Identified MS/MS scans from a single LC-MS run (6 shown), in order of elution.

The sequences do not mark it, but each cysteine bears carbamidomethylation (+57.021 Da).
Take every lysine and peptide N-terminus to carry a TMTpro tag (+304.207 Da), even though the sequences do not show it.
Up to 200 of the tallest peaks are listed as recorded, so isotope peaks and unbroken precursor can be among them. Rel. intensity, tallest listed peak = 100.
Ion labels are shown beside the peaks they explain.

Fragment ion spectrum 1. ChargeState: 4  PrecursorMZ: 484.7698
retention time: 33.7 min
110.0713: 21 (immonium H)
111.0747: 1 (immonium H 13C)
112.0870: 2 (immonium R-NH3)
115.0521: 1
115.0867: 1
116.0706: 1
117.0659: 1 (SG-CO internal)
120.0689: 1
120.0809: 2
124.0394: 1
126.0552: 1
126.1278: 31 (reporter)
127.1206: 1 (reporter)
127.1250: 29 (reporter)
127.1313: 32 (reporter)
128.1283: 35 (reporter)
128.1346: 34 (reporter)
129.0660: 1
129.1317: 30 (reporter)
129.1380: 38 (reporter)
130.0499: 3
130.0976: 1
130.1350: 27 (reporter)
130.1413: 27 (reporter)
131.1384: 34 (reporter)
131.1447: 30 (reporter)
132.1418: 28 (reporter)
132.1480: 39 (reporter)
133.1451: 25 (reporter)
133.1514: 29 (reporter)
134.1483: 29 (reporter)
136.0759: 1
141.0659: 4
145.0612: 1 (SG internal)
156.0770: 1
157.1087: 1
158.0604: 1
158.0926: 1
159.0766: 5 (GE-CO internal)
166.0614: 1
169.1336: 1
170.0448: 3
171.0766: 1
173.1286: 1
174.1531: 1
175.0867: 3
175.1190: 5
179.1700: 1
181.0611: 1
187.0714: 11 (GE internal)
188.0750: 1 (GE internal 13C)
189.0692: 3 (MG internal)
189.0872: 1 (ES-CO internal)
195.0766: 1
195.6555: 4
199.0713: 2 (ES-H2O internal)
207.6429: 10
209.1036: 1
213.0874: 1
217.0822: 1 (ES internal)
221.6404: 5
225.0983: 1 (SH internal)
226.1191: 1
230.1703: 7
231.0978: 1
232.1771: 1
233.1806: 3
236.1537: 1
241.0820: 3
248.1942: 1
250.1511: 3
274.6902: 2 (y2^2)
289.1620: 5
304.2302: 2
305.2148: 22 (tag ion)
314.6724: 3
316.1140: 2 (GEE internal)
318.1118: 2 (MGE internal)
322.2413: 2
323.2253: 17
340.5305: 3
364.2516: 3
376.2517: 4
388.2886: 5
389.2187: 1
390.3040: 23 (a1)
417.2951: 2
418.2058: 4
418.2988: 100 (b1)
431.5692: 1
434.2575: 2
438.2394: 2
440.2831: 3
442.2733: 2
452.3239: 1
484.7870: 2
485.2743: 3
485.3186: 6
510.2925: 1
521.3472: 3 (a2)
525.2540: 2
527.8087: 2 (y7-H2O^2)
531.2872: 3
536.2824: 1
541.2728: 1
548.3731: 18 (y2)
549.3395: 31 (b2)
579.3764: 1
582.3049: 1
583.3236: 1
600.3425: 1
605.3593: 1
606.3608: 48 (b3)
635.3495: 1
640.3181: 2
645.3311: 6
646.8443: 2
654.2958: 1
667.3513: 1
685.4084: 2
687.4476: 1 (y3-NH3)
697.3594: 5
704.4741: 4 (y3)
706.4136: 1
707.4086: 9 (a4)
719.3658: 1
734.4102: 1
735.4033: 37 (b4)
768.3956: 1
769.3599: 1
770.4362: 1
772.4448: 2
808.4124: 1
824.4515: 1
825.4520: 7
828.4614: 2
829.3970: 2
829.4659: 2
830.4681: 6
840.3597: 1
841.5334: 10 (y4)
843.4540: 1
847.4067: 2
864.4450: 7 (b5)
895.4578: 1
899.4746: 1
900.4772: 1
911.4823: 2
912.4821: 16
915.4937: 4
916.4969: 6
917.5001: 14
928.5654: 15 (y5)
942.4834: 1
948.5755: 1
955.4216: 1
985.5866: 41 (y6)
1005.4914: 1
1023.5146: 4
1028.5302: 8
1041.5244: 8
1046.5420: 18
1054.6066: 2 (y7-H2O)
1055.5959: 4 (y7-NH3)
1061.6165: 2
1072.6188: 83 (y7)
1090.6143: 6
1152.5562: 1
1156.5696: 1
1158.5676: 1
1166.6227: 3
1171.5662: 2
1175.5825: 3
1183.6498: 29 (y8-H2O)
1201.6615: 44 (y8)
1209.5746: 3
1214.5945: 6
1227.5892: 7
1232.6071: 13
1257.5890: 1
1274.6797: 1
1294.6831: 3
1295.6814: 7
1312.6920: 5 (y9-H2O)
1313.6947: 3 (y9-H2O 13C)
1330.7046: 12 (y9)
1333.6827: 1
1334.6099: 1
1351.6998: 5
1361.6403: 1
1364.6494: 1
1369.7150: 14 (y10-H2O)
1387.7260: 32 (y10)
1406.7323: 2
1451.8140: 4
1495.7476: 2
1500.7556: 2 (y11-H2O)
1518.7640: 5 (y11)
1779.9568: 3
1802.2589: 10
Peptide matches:
  IMGEESGSHRPK | very high, 99%

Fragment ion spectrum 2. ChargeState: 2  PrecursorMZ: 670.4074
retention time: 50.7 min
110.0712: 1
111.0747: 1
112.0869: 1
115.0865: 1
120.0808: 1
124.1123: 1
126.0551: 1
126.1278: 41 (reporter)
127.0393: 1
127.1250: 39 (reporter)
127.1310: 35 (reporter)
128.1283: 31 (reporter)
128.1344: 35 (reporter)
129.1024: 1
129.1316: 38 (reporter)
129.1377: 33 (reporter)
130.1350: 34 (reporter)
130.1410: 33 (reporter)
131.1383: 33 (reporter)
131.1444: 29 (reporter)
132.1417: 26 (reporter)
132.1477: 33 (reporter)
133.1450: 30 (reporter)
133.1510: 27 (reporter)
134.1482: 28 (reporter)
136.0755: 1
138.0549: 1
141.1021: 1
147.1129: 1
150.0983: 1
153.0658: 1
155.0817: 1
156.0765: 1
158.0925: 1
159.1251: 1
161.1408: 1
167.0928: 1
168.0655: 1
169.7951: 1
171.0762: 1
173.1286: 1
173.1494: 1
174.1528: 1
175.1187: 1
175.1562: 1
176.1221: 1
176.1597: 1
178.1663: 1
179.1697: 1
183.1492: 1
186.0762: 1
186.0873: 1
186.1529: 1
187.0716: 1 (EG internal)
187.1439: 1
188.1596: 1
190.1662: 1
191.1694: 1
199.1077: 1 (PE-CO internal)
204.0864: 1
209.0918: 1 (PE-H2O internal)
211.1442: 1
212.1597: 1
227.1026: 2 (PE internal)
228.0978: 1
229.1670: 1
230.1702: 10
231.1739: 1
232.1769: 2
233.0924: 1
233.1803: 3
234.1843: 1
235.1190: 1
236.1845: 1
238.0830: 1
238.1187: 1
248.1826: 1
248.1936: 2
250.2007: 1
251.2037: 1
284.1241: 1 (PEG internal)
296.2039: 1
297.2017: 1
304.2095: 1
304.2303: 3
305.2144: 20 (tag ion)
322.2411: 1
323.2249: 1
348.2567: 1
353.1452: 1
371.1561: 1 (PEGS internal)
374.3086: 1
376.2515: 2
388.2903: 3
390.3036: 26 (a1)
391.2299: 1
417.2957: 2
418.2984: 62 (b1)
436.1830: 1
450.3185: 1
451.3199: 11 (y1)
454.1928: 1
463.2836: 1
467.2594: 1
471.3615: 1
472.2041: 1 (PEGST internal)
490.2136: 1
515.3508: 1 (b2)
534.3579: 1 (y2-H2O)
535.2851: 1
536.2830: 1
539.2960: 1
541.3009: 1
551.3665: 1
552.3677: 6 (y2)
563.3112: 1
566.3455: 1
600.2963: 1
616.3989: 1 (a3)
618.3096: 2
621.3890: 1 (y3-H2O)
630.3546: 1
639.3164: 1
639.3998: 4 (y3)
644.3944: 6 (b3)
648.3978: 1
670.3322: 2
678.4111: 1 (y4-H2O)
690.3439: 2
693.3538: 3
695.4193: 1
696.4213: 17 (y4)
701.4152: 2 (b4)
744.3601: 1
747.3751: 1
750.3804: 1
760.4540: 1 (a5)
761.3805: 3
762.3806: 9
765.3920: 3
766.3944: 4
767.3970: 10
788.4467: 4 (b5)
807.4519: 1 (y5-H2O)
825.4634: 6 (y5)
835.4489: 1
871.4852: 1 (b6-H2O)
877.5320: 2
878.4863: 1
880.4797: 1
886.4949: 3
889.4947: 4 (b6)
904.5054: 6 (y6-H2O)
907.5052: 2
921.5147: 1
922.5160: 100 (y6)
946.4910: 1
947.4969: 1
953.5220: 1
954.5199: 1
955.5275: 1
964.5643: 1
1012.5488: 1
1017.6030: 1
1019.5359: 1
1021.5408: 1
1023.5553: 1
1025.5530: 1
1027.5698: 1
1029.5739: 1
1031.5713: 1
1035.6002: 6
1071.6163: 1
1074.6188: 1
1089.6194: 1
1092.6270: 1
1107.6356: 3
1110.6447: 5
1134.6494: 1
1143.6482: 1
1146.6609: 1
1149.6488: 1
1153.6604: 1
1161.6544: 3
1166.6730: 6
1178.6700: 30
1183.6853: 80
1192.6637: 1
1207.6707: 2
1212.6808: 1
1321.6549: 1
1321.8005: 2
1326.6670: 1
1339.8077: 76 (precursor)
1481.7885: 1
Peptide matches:
  LPEGSTK | very high, 99%

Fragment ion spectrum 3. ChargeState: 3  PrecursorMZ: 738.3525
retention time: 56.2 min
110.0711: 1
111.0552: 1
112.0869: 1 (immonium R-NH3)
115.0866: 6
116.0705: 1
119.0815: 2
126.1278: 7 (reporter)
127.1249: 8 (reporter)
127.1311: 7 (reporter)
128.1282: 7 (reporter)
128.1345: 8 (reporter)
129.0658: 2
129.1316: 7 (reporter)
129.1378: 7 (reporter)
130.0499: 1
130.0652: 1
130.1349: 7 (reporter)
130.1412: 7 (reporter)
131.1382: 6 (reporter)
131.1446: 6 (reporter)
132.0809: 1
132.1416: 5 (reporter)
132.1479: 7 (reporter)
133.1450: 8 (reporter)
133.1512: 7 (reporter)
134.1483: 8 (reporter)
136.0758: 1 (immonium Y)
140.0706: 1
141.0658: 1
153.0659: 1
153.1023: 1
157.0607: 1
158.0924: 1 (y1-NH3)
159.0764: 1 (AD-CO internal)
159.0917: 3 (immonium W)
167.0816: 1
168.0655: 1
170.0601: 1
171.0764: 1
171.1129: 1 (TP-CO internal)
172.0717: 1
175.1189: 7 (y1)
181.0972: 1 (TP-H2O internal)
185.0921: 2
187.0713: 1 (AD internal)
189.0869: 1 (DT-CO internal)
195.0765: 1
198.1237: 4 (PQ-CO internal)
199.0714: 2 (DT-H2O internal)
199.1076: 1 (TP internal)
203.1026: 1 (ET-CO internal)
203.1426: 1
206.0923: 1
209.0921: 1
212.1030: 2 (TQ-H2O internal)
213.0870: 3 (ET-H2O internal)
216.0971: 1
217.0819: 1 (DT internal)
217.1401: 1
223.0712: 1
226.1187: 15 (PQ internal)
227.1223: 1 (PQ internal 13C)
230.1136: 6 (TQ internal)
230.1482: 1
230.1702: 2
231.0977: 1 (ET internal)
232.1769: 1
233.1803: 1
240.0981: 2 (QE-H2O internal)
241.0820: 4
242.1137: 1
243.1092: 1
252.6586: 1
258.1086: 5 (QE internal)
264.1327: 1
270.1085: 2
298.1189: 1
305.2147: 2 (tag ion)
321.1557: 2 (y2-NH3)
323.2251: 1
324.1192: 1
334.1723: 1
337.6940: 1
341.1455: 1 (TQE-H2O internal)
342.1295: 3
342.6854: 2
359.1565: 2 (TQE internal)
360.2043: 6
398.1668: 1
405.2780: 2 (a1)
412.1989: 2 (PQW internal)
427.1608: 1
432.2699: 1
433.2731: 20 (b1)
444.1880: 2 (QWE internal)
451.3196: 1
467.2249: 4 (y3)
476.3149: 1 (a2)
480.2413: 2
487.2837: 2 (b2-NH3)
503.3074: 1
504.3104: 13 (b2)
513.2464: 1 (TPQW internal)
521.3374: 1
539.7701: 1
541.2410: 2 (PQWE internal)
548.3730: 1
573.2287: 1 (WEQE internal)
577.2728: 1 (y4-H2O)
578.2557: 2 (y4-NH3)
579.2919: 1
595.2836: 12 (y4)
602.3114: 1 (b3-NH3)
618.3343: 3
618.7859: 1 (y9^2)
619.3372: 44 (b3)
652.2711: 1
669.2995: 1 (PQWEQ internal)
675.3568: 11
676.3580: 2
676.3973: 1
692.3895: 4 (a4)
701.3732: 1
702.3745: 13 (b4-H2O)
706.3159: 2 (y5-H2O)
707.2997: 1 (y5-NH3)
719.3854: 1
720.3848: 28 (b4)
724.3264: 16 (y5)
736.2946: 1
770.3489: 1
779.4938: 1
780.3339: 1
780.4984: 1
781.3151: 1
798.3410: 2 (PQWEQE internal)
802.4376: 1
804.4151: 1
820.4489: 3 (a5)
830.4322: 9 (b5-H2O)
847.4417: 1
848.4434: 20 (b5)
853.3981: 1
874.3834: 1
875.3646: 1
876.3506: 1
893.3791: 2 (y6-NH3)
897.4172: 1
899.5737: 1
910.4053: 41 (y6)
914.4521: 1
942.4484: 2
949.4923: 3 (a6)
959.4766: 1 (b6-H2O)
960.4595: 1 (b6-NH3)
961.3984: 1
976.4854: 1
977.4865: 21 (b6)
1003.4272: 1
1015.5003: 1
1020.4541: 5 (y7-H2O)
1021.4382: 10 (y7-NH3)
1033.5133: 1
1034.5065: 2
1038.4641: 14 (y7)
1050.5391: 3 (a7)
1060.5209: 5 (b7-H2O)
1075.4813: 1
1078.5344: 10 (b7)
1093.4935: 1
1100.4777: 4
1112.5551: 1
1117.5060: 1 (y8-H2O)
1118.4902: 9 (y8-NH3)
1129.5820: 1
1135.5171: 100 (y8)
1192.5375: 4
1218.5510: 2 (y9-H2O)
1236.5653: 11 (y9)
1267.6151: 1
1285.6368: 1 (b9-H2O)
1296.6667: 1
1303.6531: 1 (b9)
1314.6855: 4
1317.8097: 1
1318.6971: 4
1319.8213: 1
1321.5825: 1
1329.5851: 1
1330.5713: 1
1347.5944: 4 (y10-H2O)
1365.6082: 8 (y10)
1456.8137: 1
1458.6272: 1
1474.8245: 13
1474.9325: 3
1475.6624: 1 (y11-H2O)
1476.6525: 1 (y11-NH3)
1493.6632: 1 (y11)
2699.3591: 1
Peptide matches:
  QADTQETPQWEQEYR | very high, 99%

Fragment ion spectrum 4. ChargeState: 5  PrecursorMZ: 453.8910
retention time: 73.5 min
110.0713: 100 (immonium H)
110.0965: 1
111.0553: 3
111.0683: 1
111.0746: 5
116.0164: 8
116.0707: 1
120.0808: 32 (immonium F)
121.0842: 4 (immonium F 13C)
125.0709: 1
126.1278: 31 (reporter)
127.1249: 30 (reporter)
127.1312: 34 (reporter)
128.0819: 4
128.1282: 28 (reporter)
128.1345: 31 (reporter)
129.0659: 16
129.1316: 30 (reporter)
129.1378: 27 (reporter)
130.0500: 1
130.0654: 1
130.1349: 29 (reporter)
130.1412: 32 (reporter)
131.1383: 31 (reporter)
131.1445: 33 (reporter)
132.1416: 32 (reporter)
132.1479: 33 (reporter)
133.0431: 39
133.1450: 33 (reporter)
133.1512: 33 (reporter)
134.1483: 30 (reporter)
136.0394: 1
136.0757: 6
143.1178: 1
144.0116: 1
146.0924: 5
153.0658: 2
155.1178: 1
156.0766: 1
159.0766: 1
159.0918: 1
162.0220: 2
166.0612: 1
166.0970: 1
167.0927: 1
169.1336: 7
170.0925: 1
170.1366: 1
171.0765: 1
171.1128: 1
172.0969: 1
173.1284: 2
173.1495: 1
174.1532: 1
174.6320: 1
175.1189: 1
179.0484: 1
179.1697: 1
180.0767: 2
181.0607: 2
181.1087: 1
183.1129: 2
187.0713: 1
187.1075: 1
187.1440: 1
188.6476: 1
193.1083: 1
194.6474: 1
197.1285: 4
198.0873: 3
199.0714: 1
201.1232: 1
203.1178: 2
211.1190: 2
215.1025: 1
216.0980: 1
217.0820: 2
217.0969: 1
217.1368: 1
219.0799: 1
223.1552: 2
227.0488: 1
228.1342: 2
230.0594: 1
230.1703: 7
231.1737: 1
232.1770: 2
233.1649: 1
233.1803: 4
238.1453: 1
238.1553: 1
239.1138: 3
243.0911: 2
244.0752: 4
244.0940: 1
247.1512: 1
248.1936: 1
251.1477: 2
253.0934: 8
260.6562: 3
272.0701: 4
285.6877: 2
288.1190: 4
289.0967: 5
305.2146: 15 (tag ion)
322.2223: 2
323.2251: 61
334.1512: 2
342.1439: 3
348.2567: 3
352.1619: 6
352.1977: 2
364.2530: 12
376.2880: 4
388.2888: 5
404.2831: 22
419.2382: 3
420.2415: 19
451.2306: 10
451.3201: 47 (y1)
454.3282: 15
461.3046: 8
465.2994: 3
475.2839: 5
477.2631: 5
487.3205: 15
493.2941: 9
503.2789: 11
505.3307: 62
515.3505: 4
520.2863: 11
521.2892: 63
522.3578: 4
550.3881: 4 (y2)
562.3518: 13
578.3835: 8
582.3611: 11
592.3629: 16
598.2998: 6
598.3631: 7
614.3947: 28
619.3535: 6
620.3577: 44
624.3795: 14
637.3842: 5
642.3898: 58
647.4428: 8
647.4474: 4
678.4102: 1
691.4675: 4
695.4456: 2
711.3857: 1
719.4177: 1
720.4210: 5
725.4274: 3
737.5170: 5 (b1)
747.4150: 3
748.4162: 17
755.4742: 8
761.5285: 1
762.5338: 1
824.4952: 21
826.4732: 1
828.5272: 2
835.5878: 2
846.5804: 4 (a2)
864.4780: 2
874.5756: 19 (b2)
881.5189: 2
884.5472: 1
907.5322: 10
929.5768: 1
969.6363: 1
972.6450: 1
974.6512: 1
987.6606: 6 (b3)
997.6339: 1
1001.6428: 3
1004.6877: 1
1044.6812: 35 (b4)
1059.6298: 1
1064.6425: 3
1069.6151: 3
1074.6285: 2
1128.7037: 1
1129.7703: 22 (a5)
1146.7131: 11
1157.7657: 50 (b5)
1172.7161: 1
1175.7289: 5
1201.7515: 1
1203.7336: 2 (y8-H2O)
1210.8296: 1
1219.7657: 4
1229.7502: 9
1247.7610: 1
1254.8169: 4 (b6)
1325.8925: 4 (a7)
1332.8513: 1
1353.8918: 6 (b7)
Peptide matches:
  KHLGLPVFNTVK | very high, 99%

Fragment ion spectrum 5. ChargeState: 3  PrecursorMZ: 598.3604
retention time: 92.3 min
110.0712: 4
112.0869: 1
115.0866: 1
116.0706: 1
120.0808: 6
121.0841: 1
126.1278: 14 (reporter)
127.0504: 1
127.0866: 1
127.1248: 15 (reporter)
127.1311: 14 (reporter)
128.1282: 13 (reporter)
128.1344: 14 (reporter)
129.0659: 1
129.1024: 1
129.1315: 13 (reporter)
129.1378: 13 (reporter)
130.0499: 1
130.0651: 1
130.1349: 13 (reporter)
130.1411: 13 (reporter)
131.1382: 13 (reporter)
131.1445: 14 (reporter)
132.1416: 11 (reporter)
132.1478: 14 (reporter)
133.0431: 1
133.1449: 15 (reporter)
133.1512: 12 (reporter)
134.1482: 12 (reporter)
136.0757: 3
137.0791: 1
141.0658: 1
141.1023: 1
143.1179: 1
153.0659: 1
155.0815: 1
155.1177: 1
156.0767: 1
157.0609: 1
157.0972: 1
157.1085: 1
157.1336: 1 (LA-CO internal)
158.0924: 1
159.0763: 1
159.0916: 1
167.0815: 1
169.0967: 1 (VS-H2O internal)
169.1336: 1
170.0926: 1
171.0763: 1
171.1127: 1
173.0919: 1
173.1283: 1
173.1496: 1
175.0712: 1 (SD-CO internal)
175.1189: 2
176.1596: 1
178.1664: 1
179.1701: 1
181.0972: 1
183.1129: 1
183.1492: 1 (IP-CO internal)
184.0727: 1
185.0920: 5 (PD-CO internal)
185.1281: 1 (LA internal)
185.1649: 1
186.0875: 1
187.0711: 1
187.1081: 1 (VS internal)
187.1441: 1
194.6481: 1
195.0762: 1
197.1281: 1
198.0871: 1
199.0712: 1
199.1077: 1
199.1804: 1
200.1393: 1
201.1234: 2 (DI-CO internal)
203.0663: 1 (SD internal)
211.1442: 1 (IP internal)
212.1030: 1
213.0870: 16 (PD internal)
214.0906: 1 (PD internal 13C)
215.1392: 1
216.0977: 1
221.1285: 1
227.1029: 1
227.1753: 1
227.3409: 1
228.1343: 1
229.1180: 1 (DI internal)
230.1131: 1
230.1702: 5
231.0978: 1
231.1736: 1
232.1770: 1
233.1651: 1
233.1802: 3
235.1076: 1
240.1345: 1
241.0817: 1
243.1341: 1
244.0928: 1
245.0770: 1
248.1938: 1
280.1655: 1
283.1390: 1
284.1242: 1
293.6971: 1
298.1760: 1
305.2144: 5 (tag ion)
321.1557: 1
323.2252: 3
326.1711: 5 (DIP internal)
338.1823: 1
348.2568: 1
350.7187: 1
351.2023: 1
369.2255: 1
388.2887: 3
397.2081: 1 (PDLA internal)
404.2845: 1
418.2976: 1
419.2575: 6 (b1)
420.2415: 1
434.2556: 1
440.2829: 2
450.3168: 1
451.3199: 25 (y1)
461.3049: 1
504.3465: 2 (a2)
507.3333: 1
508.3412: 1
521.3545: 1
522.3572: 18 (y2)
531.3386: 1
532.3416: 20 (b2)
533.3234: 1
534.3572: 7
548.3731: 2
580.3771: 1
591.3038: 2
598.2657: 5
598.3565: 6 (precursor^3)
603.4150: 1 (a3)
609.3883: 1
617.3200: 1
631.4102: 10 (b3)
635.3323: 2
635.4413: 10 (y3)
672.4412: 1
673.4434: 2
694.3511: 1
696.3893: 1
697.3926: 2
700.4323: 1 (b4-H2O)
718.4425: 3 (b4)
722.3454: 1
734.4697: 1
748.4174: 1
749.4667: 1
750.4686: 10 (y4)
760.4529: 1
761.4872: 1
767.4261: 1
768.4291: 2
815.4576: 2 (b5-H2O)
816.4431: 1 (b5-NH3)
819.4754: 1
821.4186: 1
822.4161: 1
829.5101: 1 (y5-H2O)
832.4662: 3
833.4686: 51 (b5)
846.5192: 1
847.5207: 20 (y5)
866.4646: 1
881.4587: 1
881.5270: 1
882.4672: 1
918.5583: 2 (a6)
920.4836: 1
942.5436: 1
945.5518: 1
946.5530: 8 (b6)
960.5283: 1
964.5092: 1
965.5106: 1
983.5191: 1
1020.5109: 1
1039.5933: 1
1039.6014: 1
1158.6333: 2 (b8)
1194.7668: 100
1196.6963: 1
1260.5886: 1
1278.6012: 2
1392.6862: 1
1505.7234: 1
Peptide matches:
  NLVSDIPDLAK | very high, 99%

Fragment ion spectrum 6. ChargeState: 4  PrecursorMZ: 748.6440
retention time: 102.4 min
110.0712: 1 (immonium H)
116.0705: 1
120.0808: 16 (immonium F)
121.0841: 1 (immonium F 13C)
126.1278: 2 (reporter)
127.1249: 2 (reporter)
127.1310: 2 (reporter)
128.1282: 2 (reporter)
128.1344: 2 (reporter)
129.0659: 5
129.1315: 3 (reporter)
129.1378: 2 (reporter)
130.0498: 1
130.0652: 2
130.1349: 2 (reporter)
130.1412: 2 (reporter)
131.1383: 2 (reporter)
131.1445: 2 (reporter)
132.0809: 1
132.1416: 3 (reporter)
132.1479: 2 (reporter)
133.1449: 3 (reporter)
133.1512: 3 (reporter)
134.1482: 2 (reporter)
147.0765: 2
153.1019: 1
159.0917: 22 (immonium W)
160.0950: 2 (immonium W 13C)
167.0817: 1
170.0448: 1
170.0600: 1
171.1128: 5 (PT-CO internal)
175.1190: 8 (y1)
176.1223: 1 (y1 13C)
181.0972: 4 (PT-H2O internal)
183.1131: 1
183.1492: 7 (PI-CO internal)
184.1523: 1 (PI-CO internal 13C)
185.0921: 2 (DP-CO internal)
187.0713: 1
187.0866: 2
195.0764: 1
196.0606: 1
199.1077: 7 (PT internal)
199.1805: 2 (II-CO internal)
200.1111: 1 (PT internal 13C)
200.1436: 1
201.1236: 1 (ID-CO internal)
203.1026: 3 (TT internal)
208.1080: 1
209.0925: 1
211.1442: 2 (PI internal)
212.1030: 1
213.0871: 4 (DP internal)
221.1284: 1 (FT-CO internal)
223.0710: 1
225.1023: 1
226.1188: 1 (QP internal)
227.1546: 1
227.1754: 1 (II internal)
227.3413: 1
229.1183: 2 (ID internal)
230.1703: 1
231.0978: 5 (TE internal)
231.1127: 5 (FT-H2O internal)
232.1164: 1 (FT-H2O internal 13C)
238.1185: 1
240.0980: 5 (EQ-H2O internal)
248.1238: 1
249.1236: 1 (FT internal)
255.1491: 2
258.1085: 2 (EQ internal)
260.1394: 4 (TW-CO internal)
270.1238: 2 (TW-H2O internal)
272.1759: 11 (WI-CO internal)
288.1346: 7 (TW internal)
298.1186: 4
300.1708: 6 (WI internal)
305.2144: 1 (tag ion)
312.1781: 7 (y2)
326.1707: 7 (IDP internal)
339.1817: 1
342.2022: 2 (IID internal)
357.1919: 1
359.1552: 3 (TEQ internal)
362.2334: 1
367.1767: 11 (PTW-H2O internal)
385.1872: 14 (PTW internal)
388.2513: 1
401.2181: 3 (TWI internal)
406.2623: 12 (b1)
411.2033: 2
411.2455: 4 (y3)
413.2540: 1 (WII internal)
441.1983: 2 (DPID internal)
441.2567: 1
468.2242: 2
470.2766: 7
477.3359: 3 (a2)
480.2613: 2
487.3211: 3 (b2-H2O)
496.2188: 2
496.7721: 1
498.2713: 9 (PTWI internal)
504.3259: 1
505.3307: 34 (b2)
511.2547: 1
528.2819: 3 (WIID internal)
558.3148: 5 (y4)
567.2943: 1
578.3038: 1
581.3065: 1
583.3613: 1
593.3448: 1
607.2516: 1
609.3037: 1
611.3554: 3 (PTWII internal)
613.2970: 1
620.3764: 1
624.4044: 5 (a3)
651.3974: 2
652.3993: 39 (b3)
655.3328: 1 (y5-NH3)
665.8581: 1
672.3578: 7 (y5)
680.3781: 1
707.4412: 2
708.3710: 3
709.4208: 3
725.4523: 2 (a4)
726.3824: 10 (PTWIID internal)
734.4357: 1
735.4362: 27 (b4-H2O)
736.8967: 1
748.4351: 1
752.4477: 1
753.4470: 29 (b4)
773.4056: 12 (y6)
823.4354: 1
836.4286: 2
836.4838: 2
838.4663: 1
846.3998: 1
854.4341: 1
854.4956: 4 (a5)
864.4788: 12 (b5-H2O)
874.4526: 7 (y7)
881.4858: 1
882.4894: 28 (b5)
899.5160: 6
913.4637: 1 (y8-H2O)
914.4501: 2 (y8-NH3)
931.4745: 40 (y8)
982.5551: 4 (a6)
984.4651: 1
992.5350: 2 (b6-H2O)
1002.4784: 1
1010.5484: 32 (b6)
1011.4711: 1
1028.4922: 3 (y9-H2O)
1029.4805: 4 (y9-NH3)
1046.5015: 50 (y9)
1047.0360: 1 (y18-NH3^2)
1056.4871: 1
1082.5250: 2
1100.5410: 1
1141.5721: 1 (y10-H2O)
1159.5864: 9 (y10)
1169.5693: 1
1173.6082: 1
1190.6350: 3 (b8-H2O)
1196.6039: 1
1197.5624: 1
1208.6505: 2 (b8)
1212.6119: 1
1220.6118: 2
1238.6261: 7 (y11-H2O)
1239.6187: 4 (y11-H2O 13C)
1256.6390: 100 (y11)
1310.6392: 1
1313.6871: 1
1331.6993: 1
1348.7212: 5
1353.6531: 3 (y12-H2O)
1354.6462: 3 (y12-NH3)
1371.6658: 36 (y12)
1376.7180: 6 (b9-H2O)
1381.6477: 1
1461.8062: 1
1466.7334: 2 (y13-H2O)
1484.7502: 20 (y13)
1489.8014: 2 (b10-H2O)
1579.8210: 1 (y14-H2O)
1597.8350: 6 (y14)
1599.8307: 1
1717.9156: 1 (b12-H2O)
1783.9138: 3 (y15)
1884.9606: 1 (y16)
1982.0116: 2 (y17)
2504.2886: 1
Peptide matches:
  TVFTEQPTWIIDPIDGTTNFVHR | very high, 99%

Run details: In terms of species, the sample is from Rattus norvegicus. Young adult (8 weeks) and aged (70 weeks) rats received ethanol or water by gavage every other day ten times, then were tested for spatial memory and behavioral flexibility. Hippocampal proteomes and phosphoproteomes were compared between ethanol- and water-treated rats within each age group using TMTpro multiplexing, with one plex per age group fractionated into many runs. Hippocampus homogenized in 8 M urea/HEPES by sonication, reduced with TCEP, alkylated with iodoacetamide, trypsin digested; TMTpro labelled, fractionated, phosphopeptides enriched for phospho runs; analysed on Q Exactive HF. Conditions of this sample: material: hippocampus; time: young adult (8 weeks old at start); tmt mix: ethanol gavage and water gavage rats; fraction: 4. Digestion of the proteins employed trypsin. The spectra were recorded on Q Exactive HF.